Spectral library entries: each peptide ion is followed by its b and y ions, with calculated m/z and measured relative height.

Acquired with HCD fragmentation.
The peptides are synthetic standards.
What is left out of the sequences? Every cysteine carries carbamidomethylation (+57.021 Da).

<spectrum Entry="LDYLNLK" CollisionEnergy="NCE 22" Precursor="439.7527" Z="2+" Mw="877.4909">
<mz>147.1128 229.1183 260.1969 325.6972 374.2398 392.1816 487.3239 505.2657 619.3086 650.3872 732.3926 765.4141</mz>
<intensity>5 46 5 6 13 7 17 1 3 100 1 72</intensity>
<annotation>"y1" "b2" "y2" "y5²⁺" "y3" "b3" "y4" "b4" "b5" "y5" "b6" "y6"</annotation>
</spectrum>

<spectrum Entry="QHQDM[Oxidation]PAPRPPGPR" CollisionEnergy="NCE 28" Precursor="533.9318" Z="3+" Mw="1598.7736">
<mz>175.1190 266.1248 377.1529 388.7299 472.7749 546.2925 603.8060 667.8353 736.3648</mz>
<intensity>3 11 11 3 33 66 40 100 6</intensity>
<annotation>"y1" "b2" "b6²⁺" "y7²⁺" "y9²⁺" "y10²⁺" "y11²⁺" "y12²⁺" "y13²⁺"</annotation>
</spectrum>

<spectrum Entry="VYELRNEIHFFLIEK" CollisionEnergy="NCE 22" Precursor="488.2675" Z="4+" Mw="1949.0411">
<mz>147.1128 263.1390 276.1554 331.1870 385.5366 389.2395 392.1816 398.7338 434.5594 452.7298 467.2633 482.6015 483.5822 502.3235 520.2962 523.8053 563.3104 577.8013 617.6649 645.3481 649.3920 651.3355 724.8697 779.9407 781.4117 796.4603 837.9537 904.4523 933.5193 1017.5364</mz>
<intensity>2 5 1 1 1 1 1 1 1 1 2 1 1 1 6 3 55 2 100 1 2 1 1 1 2 2 1 1 1 1</intensity>
<annotation>"y1" "b2" "y2" "b5²⁺" "b9³⁺" "y3" "b3" "y6²⁺" "b10³⁺" "b7²⁺" "y7²⁺" "y11³⁺" "b11³⁺" "y4" "y12³⁺" "y8²⁺" "y13³⁺" "b9²⁺" "y14³⁺" "y10²⁺" "y5" "b10²⁺" "b11²⁺" "y12²⁺" "b12²⁺" "y6" "b13²⁺" "b7" "y7" "b8"</annotation>
</spectrum>